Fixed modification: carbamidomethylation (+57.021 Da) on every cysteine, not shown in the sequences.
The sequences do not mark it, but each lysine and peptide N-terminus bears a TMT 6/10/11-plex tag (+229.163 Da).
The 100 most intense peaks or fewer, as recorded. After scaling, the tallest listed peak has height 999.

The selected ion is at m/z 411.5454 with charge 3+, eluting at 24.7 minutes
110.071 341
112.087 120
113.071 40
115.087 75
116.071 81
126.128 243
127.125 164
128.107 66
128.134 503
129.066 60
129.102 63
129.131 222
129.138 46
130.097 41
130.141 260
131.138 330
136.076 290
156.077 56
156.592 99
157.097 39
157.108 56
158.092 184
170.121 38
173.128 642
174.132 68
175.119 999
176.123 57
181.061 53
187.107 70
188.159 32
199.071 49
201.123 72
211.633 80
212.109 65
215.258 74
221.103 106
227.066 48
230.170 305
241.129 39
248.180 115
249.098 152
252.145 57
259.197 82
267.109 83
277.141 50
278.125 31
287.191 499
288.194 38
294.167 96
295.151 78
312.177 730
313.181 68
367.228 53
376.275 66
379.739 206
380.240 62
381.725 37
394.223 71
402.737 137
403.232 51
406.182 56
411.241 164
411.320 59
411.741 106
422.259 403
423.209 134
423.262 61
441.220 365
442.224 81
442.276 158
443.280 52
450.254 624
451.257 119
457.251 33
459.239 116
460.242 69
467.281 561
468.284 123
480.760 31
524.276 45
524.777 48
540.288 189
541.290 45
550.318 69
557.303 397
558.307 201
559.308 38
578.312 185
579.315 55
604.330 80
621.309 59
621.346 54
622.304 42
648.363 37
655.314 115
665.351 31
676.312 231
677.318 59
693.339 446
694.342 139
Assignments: y1 (175.119), y2 (312.177), y2(2+) (156.592), y3 (441.220), y4 (540.288), y5 (655.314), b1 (287.191), b2 (450.254), b3 (578.312), b4 (693.339), y1-18 (157.108), y1-17 (158.092), y2-18 (294.167), y2-17 (295.151), y3-18 (423.209), y3-18(2+) (212.109), b4-17 (676.312), a1 (259.197), a2 (422.259), a3 (550.318), int(EH-18) (249.098), int(EH) (267.109), immonium H (110.071), immonium R-17 (112.087), immonium Y (136.076), intact tag (230.170), reporter (126.128), reporter (127.125), reporter (128.134), reporter (129.131), reporter (129.138), reporter (130.141), reporter (131.138), y1+i (176.123), b1+i (288.194), y2+i (313.181), a2+i (423.262), y3+i (442.224), b2+i (451.257), y4+i (541.290), b3+i (579.315), b4-17+i (677.318), b4+i (694.342)
Best hit: GYQDVEHR
Conf.: 99%
Other possibilities: nothing close
Chemical formula: C50[13C]4H82N15[15N]O17
Theoretical neutral mass: 1231.6148 Da
Precursor error: -0.4 ppm
Cleavages seen: 7 of 7
Residues the ladder does not order: none

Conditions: Proteolysis was carried out with trypsin.